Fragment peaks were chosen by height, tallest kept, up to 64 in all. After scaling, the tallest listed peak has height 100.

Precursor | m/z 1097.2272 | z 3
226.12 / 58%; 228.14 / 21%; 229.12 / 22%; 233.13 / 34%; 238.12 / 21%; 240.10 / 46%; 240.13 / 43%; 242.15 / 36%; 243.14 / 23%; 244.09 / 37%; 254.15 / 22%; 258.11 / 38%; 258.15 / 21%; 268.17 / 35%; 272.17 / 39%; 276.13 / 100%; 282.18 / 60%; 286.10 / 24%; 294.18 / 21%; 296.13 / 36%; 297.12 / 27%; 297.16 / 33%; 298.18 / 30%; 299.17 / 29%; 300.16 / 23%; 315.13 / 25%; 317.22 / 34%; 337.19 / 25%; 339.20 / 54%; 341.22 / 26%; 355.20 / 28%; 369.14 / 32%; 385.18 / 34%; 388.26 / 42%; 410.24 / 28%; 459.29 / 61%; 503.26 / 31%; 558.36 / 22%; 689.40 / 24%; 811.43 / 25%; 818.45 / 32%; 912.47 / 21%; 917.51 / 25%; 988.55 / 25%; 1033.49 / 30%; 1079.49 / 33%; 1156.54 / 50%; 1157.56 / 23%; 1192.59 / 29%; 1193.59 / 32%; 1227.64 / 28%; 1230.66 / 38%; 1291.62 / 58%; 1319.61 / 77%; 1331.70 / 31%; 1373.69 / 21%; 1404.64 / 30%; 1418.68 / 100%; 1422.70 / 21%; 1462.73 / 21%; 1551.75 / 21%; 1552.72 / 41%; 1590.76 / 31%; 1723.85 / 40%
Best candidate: FWNLLHTEDYVPALGAMTGGQAVEMVAAGLK, probability 99%
Mods: none; Precursor error: +8.7 ppm; Cleavages seen: 16 of 30; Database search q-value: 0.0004; Residues the ladder does not order: F1-H6, E8-D9, P12-A16, G19-Q21, G29-K31
Peak identities:
b11+ 1418.68
b10+ 1319.61
y5+ 459.29
internal-PAL 282.18
a10+ 1291.62
internal-PALG 339.20
b9+ 1156.54
y4+ 388.26
y13+ 1230.66
internal-ALG 242.15
internal-VPA 268.17
y3+ 317.22
y8+ 818.45
y14+ 1331.70
internal-QAV 299.17
internal-NLL 341.22
y9+ 917.51
b6+ 811.43
y10+ 988.55
y7+ 689.40
internal-AVE 300.16
y6+ 558.36
y15+ 1462.73
b7+ 912.47

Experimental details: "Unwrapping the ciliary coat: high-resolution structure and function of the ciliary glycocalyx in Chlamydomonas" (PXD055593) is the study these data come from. This one is from Chlamydomonas reinhardtii. The sample: strain: M32; genotype: wild type; material: isolated cilia. Proteolysis: trypsin. Fragment spectra were generated by HCD and measured on Q Exactive HF.